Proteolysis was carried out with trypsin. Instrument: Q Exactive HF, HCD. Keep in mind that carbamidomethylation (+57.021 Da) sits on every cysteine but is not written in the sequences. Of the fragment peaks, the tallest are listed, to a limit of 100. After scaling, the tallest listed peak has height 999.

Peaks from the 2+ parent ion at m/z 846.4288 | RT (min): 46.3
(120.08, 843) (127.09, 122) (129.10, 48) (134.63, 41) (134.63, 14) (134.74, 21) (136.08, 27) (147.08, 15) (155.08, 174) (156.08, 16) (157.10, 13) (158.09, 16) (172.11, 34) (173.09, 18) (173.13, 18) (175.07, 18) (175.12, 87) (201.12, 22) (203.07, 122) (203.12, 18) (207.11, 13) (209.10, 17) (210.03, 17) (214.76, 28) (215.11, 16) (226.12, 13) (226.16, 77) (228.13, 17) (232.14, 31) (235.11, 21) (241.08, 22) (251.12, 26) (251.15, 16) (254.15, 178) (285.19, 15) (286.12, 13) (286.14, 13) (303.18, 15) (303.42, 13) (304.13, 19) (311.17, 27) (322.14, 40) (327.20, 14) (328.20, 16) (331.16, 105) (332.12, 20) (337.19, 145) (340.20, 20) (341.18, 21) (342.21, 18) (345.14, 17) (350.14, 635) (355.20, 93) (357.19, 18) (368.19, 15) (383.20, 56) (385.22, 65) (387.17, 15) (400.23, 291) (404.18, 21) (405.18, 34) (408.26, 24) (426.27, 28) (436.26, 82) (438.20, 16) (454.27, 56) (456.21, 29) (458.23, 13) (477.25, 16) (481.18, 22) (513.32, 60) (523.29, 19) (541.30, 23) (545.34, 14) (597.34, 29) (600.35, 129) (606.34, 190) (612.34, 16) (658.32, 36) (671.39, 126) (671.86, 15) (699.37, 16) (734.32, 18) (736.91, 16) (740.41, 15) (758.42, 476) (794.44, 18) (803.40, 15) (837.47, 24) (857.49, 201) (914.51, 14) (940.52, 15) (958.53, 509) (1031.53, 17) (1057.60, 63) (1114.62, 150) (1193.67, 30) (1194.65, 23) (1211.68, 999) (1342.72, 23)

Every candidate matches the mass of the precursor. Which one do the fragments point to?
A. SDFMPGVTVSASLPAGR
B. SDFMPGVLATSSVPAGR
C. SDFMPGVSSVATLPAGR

The answer is A.

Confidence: 0.99
Peak annotations: F immonium 120.08 | int. PG-CO 127.09 | int. GV-CO 129.10 | int. PG 155.08 | int. GV 157.10 | y1-NH3 158.09 | int. VT-CO 173.13 | a2 175.07 | y1 175.12 | int. VT 201.12 | b2 203.07 | y2-NH3 215.11 | int. PAG 226.12 | y2 232.14 | int. PGV 254.15 | int. MPG 286.12 | y3 303.18 | a3 322.14 | b3-H2O 332.12 | b3 350.14 | int. PGVT 355.20 | y4-NH3 383.20 | y4 400.23 | int. PGVTV 454.27 | b4 481.18 | y5 513.32 | int. PGVTVS 541.30 | y13-H2O^2+ 597.34 | y6 600.35 | y13^2+ 606.34 | y7 671.39 | y14^2+ 671.86 | b7 734.32 | y8-H2O 740.41 | y8 758.42 | y9 857.49 | y10-H2O 940.52 | y10 958.53 | y11 1057.60 | y12 1114.62 | y13-H2O 1193.67 | y13-NH3 1194.65 | y13 1211.68 | y14 1342.72